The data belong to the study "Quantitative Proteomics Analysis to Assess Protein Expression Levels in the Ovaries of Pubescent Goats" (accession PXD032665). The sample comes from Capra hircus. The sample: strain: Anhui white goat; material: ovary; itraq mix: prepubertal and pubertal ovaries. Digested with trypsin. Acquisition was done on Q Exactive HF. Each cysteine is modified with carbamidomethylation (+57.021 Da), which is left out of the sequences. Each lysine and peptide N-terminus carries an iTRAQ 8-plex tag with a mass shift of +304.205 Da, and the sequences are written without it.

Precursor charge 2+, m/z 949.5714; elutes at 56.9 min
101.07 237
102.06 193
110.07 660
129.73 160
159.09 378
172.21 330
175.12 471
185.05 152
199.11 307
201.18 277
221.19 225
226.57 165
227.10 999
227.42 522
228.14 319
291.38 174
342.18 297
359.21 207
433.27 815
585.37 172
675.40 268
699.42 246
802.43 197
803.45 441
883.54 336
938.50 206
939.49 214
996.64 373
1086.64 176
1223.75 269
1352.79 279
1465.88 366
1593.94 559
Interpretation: QLEQVIAINLLPSR - 99%
Modifications: only the fixed ones | Elemental formula: C78[13C]7H148N23[15N]O24 | Theoretical neutral mass: 1897.1304 Da | Error: -1.1 ppm | Cleavages seen: 11 of 13 | Order not shown by the fragments: P12-S13
What each peak is: y1 = 175.12; y3 = 359.21; y5 = 585.37; y6 = 699.42; y8 = 883.54; y9 = 996.64; y11 = 1223.75; y12 = 1352.79; y13 = 1465.88; b1 = 433.27; b3 = 675.40; b4 = 803.45; b7 = 1086.64; y3-NH3 = 342.18; QV internal = 228.14; imm Q = 101.07; imm E = 102.06